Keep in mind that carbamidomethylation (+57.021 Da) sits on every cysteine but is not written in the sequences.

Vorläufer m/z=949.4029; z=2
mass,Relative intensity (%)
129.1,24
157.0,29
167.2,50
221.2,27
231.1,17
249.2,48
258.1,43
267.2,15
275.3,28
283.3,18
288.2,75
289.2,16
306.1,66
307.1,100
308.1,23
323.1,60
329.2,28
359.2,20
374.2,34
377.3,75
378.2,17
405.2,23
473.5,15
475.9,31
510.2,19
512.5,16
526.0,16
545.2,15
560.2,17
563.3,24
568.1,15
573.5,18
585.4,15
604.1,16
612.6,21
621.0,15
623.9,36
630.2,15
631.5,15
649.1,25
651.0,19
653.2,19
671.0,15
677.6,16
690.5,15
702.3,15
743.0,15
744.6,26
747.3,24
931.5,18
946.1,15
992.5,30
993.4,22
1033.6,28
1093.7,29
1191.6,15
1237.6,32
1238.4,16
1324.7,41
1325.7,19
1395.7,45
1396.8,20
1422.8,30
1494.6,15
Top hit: FTGVASGSTGSTGSCS[+79.9663]VGAK
Certainty: 45%
Could also be: FTGVASGSTGSTGS[+79.9663]CSVGAK (40%); FTGVASGSTGST[+79.9663]GSCSVGAK (10%)
Positional isomers that this scan does not fully resolve.
Protein match: Serine/threonine-protein kinase tousled-like 1 (TLK1, Q9UKI8)
Precursor neutral mass: 1896.791 Da
Fragment matches (best match): {"y3": 275.3, "y4": 374.2, "y10": 1033.6, "y12": 1191.6, "y15": 1422.8, "b2": 249.2, "b3": 306.1, "b4": 405.2, "b6": 563.3, "y1-18": 129.1, "y7-98": 690.5, "y11-98": 992.5, "y12-98": 1093.7, "y14-98": 1237.6, "y15-98": 1324.7, "y16-98": 1395.7, "y17-98": 1494.6, "b2-18": 231.1, "b3-18": 288.2, "b6-18": 545.2, "a2": 221.2, "a4": 377.3, "y8-98 or y16^2": 747.3, "y11-98+i": 993.4, "y15-98+i": 1325.7, "y16-98+i": 1396.8}

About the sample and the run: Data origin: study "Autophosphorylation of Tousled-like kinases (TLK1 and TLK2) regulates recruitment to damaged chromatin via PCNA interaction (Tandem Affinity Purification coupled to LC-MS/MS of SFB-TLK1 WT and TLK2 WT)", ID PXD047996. The sample material stems from Homo sapiens. Conditions of this sample: strain: HEK293T; material: cell lysate, soluble fraction; genotype: overexpression of SFB-tagged TLK1 wild type; treatment: bait SFB-TLK1; time: 24 hours after transfection; medium: DMEM with 10% fetal bovine serum; extract: tandem affinity purification (streptavidin, S-protein). MS instrument: Orbitrap Fusion. Fragments were measured at unit resolution, so match them within 0.5 m/z.